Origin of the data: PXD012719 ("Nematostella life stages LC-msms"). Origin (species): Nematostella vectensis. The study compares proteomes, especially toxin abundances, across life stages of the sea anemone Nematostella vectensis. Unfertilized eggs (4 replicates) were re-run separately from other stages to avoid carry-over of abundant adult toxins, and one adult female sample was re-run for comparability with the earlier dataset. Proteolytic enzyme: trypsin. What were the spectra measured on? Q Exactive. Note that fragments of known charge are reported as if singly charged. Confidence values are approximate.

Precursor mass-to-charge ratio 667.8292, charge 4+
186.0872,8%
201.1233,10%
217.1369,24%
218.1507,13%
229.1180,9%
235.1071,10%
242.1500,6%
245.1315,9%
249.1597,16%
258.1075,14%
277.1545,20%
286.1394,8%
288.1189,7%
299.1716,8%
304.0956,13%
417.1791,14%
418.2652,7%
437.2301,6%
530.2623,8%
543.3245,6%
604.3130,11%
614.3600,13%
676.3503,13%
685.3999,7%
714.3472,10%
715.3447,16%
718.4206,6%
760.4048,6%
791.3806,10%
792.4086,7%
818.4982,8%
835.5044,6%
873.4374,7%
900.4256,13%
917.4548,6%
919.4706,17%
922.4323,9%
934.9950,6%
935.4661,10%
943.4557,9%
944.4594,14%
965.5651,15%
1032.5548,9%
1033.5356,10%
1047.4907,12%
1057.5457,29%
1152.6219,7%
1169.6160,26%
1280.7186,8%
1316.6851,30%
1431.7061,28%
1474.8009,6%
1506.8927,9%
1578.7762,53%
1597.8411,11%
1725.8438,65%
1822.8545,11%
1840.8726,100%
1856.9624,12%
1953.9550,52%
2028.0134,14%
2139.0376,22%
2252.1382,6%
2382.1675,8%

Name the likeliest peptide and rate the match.
LMGDLGQIDFFDFHLKDEESIAK (prob. 0.99)

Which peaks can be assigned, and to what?
  1840.8726 y15
  1725.8438 y14
  1578.7762 y13
  1953.9550 y16
  1316.6851 y11
  1431.7061 y12
  1169.6160 y10
  217.1369 a2
  2139.0376 y18
  919.4706 y8
  715.3447 b7
  417.1791 b4
  218.1507 y2
  304.0956 MGD internal
  676.3503 y6
  1822.8545 y15-H2O
  791.3806 y7
  201.1233 y2-NH3
  245.1315 b2
  943.4557 b9
  1032.5548 y9
  229.1180 DL internal
  186.0872 GQ internal
  530.2623 b5
  299.1716 LGQ internal
  286.1394 GDL internal
  418.2652 y4
  2252.1382 y19
  242.1500 QI internal

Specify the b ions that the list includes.
b2, b4, b5, b7 and b9.